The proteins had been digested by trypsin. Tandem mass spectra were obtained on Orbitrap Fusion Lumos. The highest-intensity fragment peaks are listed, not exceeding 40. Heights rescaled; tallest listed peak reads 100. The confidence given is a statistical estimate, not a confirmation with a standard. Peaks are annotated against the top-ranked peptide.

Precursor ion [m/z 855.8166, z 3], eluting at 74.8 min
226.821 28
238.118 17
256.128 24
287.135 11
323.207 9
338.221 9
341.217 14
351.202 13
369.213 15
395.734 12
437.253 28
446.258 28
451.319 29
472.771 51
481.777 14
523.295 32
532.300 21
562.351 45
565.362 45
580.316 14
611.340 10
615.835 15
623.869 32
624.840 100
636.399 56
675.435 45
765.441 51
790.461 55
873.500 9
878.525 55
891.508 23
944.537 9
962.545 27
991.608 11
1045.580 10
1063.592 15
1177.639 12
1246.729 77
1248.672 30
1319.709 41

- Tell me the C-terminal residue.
  That is lysine (K).

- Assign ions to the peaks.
  451.319 = y1+ +K[+304.2071], 565.362 = y2+ +N, 636.399 = y3+ +A, 765.441 = y4+ +E, 878.525 = y5+ +L, 991.608 = y6+ +I, 1246.729 = y9+ +PGT, 623.869 = y9++, 562.351 = b3+ +[+304.2071]-ASV, 675.435 = b4+ +I, 790.461 = b5+ +D, 891.508 = b6+ +T, 962.545 = b7+ +A, 1063.592 = b8+ +T, 1177.639 = b9+ +N, 1248.672 = b10+ +A, 1319.709 = b11+ +A, 873.500 = b6-H2O+, 944.537 = b7-H2O+, 1045.580 = b8-H2O+, 238.118 = internal PGT-H2O, 256.128 = internal PGT, 287.135 = internal ATN, 369.213 = internal PGTI, 611.340 = internal PGTILE

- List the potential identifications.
  [+304.2071]-ASVIDTATNAAPGTILEANK[+304.2071]
ID confidence: very strong, 99%

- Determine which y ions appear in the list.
  y1, y2, y3, y4, y5, y6 and y9.